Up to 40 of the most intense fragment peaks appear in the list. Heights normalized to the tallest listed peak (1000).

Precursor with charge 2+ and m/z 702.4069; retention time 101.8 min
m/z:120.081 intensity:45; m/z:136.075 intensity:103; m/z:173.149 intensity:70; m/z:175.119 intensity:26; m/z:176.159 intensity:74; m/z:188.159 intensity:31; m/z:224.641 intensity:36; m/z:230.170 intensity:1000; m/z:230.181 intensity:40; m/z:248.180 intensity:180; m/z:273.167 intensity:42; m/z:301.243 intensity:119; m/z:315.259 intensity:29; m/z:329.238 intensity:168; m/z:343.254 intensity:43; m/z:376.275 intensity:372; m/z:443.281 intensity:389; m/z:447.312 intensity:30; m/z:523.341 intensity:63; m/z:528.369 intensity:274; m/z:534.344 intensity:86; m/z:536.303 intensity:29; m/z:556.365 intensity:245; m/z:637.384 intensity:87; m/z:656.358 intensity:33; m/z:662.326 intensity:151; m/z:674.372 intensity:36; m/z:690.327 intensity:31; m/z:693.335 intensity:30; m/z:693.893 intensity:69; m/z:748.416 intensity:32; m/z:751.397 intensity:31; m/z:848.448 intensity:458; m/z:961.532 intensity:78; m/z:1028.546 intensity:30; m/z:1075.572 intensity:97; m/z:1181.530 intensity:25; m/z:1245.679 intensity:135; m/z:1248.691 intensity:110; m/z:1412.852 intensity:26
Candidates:
1. (+229.16)-VNLPGC(+57.02)SAK(+229.16) - very strong, 99%
PTMs: a TMT 6/10/11-plex tag on the N-terminus, carbamidomethylation on C6 and a TMT 6/10/11-plex tag on K9
Elemental formula: C55[13C]8H108N14[15N]2O17S
Precursor error: -1.1 ppm
Intensity explained: 70%
Backbone bonds with an ion: 7 of 8
Protein's organism: Homo sapiens
Specificity: one end was not made by the enzyme
Order not shown by the fragments: G5-C6
Identified fragments: y1 +K(+229.16) at 376.28; y2 +A at 447.31; y3 +S at 534.34; y5 +GC(+57.02) at 751.40; y6 +P at 848.45; y7 +L at 961.53; y8 +N at 1075.57; b1 +(+229.16)-V at 329.24; b2 +N at 443.28; b3 +L at 556.37; b8 at 1028.55; a1 at 301.24; a3 at 528.37; precursor-NH3^2 at 693.89; cleaved tag at 230.17

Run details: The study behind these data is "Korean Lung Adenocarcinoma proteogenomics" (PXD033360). Organism of origin: Homo sapiens. Experimental condition: material: lung tissue; clinical group: never-smoker lung adenocarcinoma without EGFR or ALK alteration; extract: tryptic peptides, high-pH reversed-phase fraction, global proteome; fraction: 12. Protease for the digest: trypsin. Instrument = Q Exactive; fragmentation = HCD.